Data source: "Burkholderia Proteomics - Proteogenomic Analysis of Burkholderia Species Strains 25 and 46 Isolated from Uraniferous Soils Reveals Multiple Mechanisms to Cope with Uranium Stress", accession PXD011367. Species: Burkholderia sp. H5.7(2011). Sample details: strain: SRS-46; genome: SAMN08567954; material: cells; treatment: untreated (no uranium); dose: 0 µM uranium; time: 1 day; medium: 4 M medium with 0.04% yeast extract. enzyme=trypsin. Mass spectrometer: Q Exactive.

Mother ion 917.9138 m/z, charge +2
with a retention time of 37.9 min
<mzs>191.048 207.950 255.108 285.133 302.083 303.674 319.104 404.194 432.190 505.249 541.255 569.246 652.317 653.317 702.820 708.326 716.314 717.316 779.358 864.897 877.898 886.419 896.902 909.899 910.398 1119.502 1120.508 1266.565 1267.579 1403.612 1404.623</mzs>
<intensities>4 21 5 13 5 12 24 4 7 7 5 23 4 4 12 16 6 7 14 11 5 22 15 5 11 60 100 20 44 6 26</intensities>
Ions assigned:
- y6, 708.326
- y7, 779.358
- y10, 1119.502
- y11, 1266.565
- y12, 1403.612
- b1, 191.048
- b2, 319.104
- b3, 432.190
- b4, 569.246
- b5, 716.314
- b2-CH4SO, 255.108
- b2-NH3, 302.083
- b4-CH4SO, 505.249
- b5-CH4SO, 652.317
- a3, 404.194
- a4, 541.255
Peptide: [+43.0058]-M[+15.9949]QIHFPNEAPEYSGR [85%]; else anything else [15%]
Modified residues: carbamylation on the N-terminus and oxidation on M1
Theoretical neutral mass: 1833.8104 Da
Matched intensity: 40%
Cleavages seen: 7 of 14
Observed mass: 1833.813 Da
Order taken from the database: P6-E8, P10-R15